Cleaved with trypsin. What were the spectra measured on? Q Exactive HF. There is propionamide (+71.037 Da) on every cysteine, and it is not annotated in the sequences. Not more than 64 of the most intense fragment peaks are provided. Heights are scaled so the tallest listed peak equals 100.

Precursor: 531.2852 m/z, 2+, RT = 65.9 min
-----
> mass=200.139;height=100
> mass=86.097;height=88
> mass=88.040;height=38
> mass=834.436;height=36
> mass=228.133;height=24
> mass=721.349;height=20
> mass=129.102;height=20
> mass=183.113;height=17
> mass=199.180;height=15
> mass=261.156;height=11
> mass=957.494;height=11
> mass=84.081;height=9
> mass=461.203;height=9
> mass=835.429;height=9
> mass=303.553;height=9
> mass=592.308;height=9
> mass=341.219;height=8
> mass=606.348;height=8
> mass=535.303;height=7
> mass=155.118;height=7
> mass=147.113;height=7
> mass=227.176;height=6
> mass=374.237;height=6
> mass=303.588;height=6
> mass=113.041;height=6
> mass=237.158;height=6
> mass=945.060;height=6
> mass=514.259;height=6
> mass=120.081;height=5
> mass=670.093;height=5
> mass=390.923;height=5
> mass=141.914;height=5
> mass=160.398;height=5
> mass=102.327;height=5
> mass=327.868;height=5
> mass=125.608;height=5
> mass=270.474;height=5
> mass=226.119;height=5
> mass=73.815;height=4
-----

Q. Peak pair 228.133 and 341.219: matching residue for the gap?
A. The gap comes to 113.086. The residue that fits is leucine or isoleucine (L/I), residue mass 113.084.

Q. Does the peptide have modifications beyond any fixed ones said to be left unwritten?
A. Yes. Present: dioxidation on W5.

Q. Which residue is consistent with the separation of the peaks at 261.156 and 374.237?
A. For a gap of 113.081, the match is leucine or isoleucine (L/I), with residue mass 113.084.

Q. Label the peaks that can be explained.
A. 147.113 y1, 261.156 y2, 374.237 y3, 592.308 y4, 721.349 y5, 834.436 y6, 228.133 b2, 341.219 b3, 129.102 y1-H2O, 200.139 a2, 199.180 int(LL-CO), 227.176 int(LL), 461.203 int(LEW(diox)), 84.081 imm K-NH3, 86.097 imm L/I

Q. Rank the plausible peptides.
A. NLLEW(diox)LNK (prob. 0.90)